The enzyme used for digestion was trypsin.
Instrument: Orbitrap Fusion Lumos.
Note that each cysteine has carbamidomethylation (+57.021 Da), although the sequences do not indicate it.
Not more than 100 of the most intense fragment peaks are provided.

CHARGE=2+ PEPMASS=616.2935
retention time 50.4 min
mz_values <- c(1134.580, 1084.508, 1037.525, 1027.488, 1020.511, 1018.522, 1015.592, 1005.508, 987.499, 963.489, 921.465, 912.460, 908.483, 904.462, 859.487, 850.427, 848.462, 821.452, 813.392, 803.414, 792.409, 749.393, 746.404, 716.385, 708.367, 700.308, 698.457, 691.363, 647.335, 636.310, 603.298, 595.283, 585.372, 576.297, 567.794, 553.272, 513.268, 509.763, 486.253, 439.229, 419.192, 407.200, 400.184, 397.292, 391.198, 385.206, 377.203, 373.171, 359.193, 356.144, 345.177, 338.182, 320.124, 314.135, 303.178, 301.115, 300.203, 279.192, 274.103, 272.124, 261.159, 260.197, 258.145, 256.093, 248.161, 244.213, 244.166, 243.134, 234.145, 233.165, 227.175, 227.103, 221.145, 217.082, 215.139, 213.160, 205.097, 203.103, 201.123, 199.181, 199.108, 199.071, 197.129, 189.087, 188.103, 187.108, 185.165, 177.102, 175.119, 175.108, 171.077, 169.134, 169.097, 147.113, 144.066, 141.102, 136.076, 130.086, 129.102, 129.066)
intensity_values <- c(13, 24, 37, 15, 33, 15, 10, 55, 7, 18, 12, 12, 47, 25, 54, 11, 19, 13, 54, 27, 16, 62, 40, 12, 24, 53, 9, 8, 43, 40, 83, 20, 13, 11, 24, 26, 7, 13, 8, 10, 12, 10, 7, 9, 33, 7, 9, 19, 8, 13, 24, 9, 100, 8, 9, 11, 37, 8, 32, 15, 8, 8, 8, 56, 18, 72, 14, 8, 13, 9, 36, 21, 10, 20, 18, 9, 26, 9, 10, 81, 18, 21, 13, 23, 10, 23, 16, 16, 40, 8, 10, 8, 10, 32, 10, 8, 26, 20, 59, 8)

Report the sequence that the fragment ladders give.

Precursor at m/z 616.2935 and 2+, hence neutral mass 1230.572 Da.

Here is the y series, read from the C-terminus and starting from water plus a proton (19.018):
y1 175.119: +156.101 = R
y2 338.182: +163.063 = Y
y3 439.229: +101.047 = T
y4 553.272: +114.043 = N
y5 700.308: +147.036 = M(+15.99)
y6 813.392: +113.084 = L/I
y7 912.460: +99.068 = V
y8 1027.488: +115.028 = D
y9 1084.508: +57.020 = G
Remainder from the last y ion to MH+: 147.07 = F

We read the b series from the N-terminus, starting from a proton (1.007):
b2 205.097: +204.090 = a gap (could be F + G, in either order)
b3 320.124: +115.027 = D
b4 419.192: +99.068 = V

The matching peptide is FGDVIM(ox)NTYR; 1230.570 Da is its calculated mass. Note that the steps do not separate L from I.

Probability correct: 0.99
Fragment matches: 175.119 [y1], 338.182 [y2], 439.229 [y3], 553.272 [y4], 700.308 [y5], 813.392 [y6], 407.200 [y6++], 912.460 [y7], 1027.488 [y8], 1084.508 [y9], 205.097 [b2], 320.124 [b3], 419.192 [b4], 636.310 [y5-CH4SO], 749.393 [y6-CH4SO], 848.462 [y7-CH4SO], 963.489 [y8-CH4SO], 1020.511 [y9-CH4SO], 177.102 [a2], 391.198 [a4], 136.076 [Y immonium]
Likely interfering peptide: LLTTSLPEETK (2+, m/z 616.34): 147.113 [y1], 227.175 [b2], 248.161 [y2], 377.203 [y3], 603.298 [y5], 716.385 [y6], 803.414 [y7], 904.462 [y8], 1005.508 [y9]